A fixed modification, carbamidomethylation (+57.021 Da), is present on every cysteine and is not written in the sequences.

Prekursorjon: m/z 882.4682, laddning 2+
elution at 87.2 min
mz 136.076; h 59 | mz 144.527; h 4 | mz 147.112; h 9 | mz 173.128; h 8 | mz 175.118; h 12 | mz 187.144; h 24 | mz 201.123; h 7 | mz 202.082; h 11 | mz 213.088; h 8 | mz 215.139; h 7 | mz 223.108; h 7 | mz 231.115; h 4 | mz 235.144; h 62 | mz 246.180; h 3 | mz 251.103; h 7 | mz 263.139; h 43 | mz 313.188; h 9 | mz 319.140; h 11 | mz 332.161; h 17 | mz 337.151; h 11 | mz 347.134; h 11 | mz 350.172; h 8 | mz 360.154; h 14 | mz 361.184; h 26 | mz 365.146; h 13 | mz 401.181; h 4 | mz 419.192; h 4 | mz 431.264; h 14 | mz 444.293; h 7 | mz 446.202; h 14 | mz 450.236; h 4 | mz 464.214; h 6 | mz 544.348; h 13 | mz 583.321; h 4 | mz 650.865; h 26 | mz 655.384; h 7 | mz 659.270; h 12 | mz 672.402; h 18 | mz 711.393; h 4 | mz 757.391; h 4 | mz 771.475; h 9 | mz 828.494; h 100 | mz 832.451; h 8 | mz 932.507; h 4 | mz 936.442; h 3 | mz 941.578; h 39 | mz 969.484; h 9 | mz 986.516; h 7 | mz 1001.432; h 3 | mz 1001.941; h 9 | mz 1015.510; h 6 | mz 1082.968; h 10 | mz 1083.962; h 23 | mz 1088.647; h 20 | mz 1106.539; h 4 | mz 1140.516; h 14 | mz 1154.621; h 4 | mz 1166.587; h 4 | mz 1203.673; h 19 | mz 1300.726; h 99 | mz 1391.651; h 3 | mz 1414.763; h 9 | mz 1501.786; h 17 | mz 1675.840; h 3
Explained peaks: 147.112 (y1 +K), 246.180 (y2 +V), 431.264 (y5 +GGA), 544.348 (y6 +L), 672.402 (y7 +Q), 771.475 (y8 +V), 828.494 (y9 +G), 941.578 (y10 +I), 1088.647 (y11 +F), 1203.673 (y12 +D), 1300.726 (y13 +P), 650.865 (y13²⁺), 1414.763 (y14 +N), 1501.786 (y15 +S), 263.139 (b2 +VY), 350.172 (b3 +S), 464.214 (b4 +N), 936.442 (b8), 655.384 (y7-NH3), 332.161 (b3-H2O), 446.202 (b4-H2O), 659.270 (b6-NH3), 235.144 (a2), 202.082 (internal SN), 213.088 (internal PD), 223.108 (internal YS-CO), 251.103 (internal YS), 347.134 (internal YSN-H2O), 360.154 (internal PDF), 365.146 (internal YSN), 136.076 (immonium Y)
Top candidate: VYSNPDFIGVQLGGAVK
How sure: 0.99
Next best: -
Molecular formula: C81H126N20O24
Cleavages seen: 13 of 16
Protein match: Glycerol-3-phosphate dehydrogenase [NAD(P)+] (gpsA, P0A6S9)
Protein positions: 179-195
Order not shown by the fragments: V1-Y2, G13-A15

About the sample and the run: In terms of species, the sample is from Escherichia coli. Recorded for this sample: strain: K-12; material: cell pellet; medium: M9 minimal medium with glucose. Digest: trypsin. Note that the data were acquired on Q Exactive Plus with HCD fragmentation.